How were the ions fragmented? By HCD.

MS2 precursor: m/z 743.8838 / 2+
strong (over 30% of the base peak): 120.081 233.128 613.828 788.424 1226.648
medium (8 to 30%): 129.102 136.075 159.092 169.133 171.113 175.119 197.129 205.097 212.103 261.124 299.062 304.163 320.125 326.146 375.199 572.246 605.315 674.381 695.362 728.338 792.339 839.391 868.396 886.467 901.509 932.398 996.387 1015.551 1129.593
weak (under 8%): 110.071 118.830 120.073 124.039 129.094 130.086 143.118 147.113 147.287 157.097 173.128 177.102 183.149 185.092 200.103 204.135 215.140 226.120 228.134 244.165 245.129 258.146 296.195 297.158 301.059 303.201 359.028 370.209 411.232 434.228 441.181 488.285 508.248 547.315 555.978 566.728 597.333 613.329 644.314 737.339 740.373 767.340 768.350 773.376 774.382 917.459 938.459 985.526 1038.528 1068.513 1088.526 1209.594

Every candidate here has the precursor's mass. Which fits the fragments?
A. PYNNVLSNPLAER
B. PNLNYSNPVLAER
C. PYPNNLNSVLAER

C
Matching b and y ions: 8 for A, 6 for B and 13 for C.

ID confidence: 99%
What each peak is: 136.075 (Imm-Y) | 175.119 (y1) | 212.103 (PN internal) | 228.134 (NL internal) | 233.128 (a2) | 261.124 (b2) | 304.163 (y2) | 326.146 (PNN internal) | 375.199 (y3) | 488.285 (y4) | 605.315 (y11-NH3++) | 613.828 (y11++) | 674.381 (y6) | 695.362 (y12++) | 788.424 (y7) | 901.509 (y8) | 1015.551 (y9) | 1129.593 (y10) | 1226.648 (y11)